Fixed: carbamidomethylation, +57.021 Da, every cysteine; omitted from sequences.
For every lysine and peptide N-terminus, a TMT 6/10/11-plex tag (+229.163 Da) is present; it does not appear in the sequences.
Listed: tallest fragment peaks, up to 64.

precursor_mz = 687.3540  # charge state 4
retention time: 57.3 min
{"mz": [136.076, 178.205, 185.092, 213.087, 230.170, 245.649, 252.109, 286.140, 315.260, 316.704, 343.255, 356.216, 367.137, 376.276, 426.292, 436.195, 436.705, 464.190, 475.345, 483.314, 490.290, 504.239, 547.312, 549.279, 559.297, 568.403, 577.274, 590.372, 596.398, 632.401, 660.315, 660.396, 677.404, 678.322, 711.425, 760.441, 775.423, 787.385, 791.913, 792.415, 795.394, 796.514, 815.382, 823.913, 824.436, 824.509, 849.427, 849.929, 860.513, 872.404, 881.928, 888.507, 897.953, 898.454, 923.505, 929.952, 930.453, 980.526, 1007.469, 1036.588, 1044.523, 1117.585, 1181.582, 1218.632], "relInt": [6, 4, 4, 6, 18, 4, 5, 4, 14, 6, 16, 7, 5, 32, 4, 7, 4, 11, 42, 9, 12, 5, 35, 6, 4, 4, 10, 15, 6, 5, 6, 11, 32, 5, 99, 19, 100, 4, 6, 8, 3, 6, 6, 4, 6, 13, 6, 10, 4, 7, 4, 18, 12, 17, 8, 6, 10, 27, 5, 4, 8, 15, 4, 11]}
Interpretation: IM[Oxidation]GLDLPDGGHLTHGYM[Oxidation]SDVK
Confidence: very high, 99%
Formula: C114[13C]8H194N28[15N]2O37S2
Precursor mass error: -0.1 ppm
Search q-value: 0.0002
Source protein: Serine hydroxymethyltransferase, mitochondrial (Shmt2, Q9CZN7)
Residues the ladder does not order: P7-D8, G9-T13, G15-Y16
Ions assigned:
376.276  y1+
475.345  y2+
590.372  y3+
677.404  y4+
824.436  y5+
1044.523  y7+
1181.582  y8+
823.913  y13++
929.952  y15++
343.255  b1+
490.290  b2+
547.312  b3+
660.396  b4+
775.423  b5+
888.507  b6+
760.441  y5-CH4SO+
923.505  y6-CH4SO+
980.526  y7-CH4SO+
1117.585  y8-CH4SO+
1218.632  y9-CH4SO+
791.913  y13-CH4SO++
897.953  y15-CH4SO++
426.292  b2-CH4SO+
483.314  b3-CH4SO+
596.398  b4-CH4SO+
711.425  b5-CH4SO+
824.509  b6-CH4SO+
1036.588  b8-CH4SO+
315.260  a1+
632.401  a4+
860.513  a6+
185.092  internal-PD-CO
213.087  internal-PD
252.109  internal-GGH
286.140  internal-GLD
367.137  internal-DGGH
464.190  internal-PDGGH
577.274  internal-PDGGHL
136.076  Imm-Y
230.170  tag ion
792.415  y13-CH4SO++ isotope
898.454  y15-CH4SO++ isotope
930.453  y15++ isotope

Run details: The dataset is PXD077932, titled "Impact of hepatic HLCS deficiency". The specimen is from Mus musculus. Recorded for this sample: run type: fraction series; material: liver; genotype: Hlcs floxed; time: 24 h fasted; tmt mix: eGFP-injected control and iCre-injected Hlcs liver knockout; fraction: 4. Peptides were generated by digestion with trypsin. Data were collected with HCD fragmentation on Orbitrap Fusion Lumos.